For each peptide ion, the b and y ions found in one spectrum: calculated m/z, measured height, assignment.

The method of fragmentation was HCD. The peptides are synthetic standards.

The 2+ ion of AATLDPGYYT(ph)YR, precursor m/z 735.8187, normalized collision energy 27
#1 <999.397, 100> y7
#2 <244.129, 28> b3
#3 <500.202, 23> y7 2+
#4 <1114.424, 20> y8
#5 <472.240, 19> b5
#6 <338.182, 11> y2
#7 <357.213, 6> b4
#8 <557.716, 6> y8 2+
#9 <1227.508, 6> y9
#10 <143.081, 5> b2
#11 <175.119, 4> y1
#12 <682.260, 4> y4
#13 <789.378, 3> b8
#14 <845.323, 3> y5
#15 <1328.556, 2> y10
#16 <519.196, 1> y3
#17 <664.782, 1> y10 2+

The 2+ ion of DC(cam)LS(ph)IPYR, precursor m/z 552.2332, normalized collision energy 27
#1 <435.235, 100> y3
#2 <276.065, 68> b2
#3 <715.317, 33> y5
#4 <548.319, 20> y4
#5 <175.119, 17> y1
#6 <338.182, 15> y2
#7 <494.720, 13> y7 2+
#8 <828.402, 7> y6

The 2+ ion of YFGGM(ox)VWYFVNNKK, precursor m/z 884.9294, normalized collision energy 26
#1 <729.864, 100> y12 2+
#2 <1098.573, 94> y8
#3 <912.494, 79> y7
#4 <749.430, 55> y6
#5 <503.294, 49> y4
#6 <803.398, 42> y13 2+
#7 <1197.641, 40> y9
#8 <671.286, 30> b6
#9 <1458.720, 30> y12
#10 <857.365, 27> b7
#11 <572.217, 22> b5
#12 <602.362, 22> y5
#13 <311.139, 19> b2
#14 <701.353, 18> y11 2+
#15 <1020.428, 16> b8
#16 <147.113, 7> y1
#17 <672.842, 7> y10 2+
#18 <1167.497, 7> b9
#19 <275.208, 6> y2
#20 <389.251, 6> y3